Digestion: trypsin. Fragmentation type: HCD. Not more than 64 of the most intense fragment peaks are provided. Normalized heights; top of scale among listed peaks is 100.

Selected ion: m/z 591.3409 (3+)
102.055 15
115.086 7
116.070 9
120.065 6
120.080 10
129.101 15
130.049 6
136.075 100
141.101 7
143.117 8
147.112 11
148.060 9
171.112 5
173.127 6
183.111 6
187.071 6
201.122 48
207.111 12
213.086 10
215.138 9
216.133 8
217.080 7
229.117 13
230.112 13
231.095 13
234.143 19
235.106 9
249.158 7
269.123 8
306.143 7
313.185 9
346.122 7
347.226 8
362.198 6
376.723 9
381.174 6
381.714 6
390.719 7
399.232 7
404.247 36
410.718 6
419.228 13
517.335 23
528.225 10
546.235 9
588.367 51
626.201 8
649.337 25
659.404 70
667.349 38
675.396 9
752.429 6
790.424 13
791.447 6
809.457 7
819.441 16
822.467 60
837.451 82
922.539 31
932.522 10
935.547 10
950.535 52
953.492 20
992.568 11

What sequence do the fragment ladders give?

At charge 3+, a precursor m/z of 591.3409 gives a neutral mass of 1771.001 Da.

The y series is read from the C-terminus and starts from water plus a proton (19.018):
y1 147.112: +128.094 = K
y2 234.143: +87.031 = S
y3 347.226: +113.083 = L/I
y4 404.247: +57.021 = G
y5 517.335: +113.088 = L/I
y6 588.367: +71.032 = A
y7 659.404: +71.037 = A
y8 822.467: +163.063 = Y
y9 935.547: +113.080 = L/I
y10 992.568: +57.021 = G
Between the last y ion and the whole peptide (MH+): 779.44 = a gap that this step does not resolve

b series, N-terminal residue first, counted from a proton (1.007):
b(n) 399.232: +398.225 = a gap that this step does not resolve
b(n) 667.349: +268.117 = a gap consistent with H + M
b(n) 837.451: +170.102 = a gap consistent with A + V, or G + L/I
b(n) 950.535: +113.084 = L/I

Given the precursor mass, the b ion at 667.349 and the y ion at 992.568 break bonds that are 113.10 apart: L/I

So far the sequence reads [398.225][268.117]LGLYAALGLSK, with masses in place of the unread parts. L stands for leucine or isoleucine, which have the same mass.

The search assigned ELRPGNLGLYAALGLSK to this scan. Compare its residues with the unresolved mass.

Gap 398.225 -> ELR (398.228)
Gap 268.117 -> PGN (268.117)
The whole peptide comes to 1770.999 Da, against 1771.001 measured.

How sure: confident
Identified fragments:
102.055,a1+
129.101,y1-H2O+
136.075,imm Y
143.117,int(LG-CO)
147.112,y1+
171.112,int(LG)
173.127,int(LS-CO)
183.111,int(LS-H2O)
201.122,int(LS)
207.111,int(YA-CO)
215.138,a2+
216.133,y2-H2O+
234.143,y2+
235.106,int(YA)
269.123,int(PGN)
306.143,int(YAA)
313.185,int(AALG)
347.226,y3+
381.714,b7-H2O++
390.719,b7++
399.232,b3+
404.247,y4+
410.718,b8-NH3++
419.228,b8++
517.335,y5+
588.367,y6+
649.337,b6-H2O+
659.404,y7+
667.349,b6+
809.457,a8+
819.441,b8-H2O+
822.467,y8+
837.451,b8+
922.539,a9+
932.522,b9-H2O+
935.547,y9+
950.535,b9+
992.568,y10+